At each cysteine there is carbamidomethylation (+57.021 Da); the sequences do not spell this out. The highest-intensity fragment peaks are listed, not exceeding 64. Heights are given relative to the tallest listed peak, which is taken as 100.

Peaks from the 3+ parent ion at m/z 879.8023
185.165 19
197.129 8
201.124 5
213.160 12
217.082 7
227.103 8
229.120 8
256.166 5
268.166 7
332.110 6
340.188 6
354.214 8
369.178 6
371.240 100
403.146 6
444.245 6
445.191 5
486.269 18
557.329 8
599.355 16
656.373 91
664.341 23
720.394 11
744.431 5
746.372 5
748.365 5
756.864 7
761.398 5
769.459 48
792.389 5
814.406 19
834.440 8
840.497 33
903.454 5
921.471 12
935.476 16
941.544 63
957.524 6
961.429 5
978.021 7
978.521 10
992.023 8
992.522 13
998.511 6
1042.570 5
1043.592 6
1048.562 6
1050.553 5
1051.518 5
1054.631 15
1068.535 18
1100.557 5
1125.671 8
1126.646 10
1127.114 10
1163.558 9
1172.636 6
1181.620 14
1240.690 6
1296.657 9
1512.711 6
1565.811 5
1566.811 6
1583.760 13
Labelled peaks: 197.129 PV internal, 201.124 IS internal, 217.082 DT internal, 229.120 DL internal, 332.110 DTD internal, 354.214 y3-NH3, 371.240 y3, 403.146 DTDA internal, 444.245 b4, 445.191 LDTD internal, 486.269 y4, 557.329 b5, 599.355 y5, 656.373 y6, 720.394 b6, 748.365 b13-NH3^2+, 756.864 b13^2+, 769.459 y7, 792.389 b14^2+, 834.440 b7, 840.497 y8, 903.454 b8-H2O, 921.471 b8, 941.544 y9, 1051.518 b9-NH3, 1054.631 y10, 1068.535 b9, 1125.671 y11, 1181.620 b10, 1240.690 y12, 1296.657 b11, 1512.711 b13, 1583.760 b14
Rank 1: KISDLYNSFLDTDAITALGLDPVR - 0.90
Mods: none
Theoretical neutral mass: 2636.3697 Da
Mass error: +5.8 ppm
Explained intensity: 69%
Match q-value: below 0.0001
Source protein: Zinc metalloendopeptidase (FRAAL4107, Q0RIC1)
Residues: 100-123
Order not shown by the fragments: K1-D4, P22-R24

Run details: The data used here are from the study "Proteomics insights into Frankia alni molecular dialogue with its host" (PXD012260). Organism: Frankia alni ACN14a. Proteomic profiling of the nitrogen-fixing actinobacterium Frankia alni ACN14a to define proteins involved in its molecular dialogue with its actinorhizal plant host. Conditions of this sample: strain: ACN14a. The sample was digested using trypsin. Tandem mass spectra were obtained on Q Exactive.